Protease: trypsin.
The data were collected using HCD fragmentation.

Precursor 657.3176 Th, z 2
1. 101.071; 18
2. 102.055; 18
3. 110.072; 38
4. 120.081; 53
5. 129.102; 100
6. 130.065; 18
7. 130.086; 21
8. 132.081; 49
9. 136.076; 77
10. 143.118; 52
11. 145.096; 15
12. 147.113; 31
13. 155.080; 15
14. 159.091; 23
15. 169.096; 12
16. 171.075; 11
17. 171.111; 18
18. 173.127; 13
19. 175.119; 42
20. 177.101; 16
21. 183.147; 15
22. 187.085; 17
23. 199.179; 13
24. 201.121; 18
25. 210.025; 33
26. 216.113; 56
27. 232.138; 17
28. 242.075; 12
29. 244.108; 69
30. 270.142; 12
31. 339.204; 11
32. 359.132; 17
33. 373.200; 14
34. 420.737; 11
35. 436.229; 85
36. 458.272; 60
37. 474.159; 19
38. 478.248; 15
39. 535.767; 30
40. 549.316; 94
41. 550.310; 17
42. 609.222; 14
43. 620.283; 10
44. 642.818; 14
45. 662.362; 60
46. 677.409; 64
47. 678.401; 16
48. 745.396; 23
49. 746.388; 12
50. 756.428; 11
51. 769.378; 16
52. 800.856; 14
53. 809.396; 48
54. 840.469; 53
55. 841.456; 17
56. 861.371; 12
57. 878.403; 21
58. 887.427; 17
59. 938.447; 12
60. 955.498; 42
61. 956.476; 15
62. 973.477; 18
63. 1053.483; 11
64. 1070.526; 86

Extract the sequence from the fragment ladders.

The precursor, m/z 657.3176 with charge state 2+, has neutral mass 1312.621 Da.

The y series goes from the C-terminus, and its starting value is water plus a proton (19.018):
y1 175.119: +156.101 = R
y2 232.138: +57.019 = G
y4 436.229: +204.091 = a gap consistent with F + G
y5 549.316: +113.087 = L/I
y6 677.409: +128.093 = K
y7 840.469: +163.060 = Y
y8 955.498: +115.029 = D
y9 1070.526: +115.028 = a gap consistent with D
MH+ - last y ion: 243.10 = a gap consistent with D + K, or D + Q, or E + N, or G + W

The b series goes from the N-terminus, and its starting value is a proton (1.007):
b2 244.108: +243.101 = a gap consistent with D + Q, or E + N, or G + W
b3 359.132: +115.024 = a gap consistent with D
b4 474.159: +115.027 = D
b(n) 878.403: +404.244 = a gap (residues unknown)

Sequence with mass gaps: (243.101 Da)(115.024 Da)DYKL(204.091 Da)GR. I and L are not distinguished.

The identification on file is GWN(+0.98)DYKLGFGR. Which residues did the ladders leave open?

243.101: GW, 243.101 by calculation
115.024: N(+0.98), 115.027 by calculation
204.091: GF, 204.090 by calculation
Its calculated mass is 1312.620 Da, and the precursor gives 1312.621.

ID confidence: confident, 99%
Assignments:
175.119,y1
232.138,y2
436.229,y4
549.316,y5
677.409,y6
339.204,y6 2+
840.469,y7
420.737,y7 2+
955.498,y8
478.248,y8 2+
1070.526,y9
535.767,y9 2+
244.108,b2
359.132,b3
474.159,b4
878.403,b7
1053.483,y9-NH3
620.283,y10-NH3 2+
861.371,b7-NH3
216.113,a2
143.118,internal LG-CO
171.111,internal LG
120.081,imm. F
136.076,imm. Y
159.091,imm. W